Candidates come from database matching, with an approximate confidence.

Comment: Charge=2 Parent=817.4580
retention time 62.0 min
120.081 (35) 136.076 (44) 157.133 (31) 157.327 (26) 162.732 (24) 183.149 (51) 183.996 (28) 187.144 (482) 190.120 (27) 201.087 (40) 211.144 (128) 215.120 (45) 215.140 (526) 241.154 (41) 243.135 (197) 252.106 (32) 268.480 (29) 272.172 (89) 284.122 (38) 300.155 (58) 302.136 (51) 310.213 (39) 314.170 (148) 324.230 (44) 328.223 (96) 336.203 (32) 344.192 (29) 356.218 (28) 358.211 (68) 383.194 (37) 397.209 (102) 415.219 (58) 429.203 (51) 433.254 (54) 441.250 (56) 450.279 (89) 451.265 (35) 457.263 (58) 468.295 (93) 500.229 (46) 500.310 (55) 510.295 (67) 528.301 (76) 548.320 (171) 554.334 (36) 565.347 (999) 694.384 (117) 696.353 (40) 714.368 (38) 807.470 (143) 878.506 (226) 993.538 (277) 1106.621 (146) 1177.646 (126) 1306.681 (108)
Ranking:
- TLLEAIDAIEPPVRP, 0.50
- TLIEAIDAIEPPVRP, 0.50
Peak assignments, taking the likeliest candidate: 187.144: a2; 201.087: int. EA; 215.140: b2; 243.135: int. LE; 272.172: y2; 300.155: int. AID; 310.213: b3-H2O; 314.170: int. LEA; 328.223: b3; 356.218: int. LLE; 450.279: y4-H2O; 451.265: y4-NH3; 457.263: b4; 468.295: y4; 500.310: a5; 510.295: b5-H2O; 528.301: b5; 548.320: y5-NH3; 565.347: y5; 694.384: y6; 807.470: y7; 878.506: y8; 993.538: y9; 1106.621: y10; 1177.646: y11; 1306.681: y12

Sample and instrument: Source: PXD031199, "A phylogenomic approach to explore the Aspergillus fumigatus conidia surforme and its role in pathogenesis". The protease here was trypsin. Instrument of acquisition: Q Exactive HF.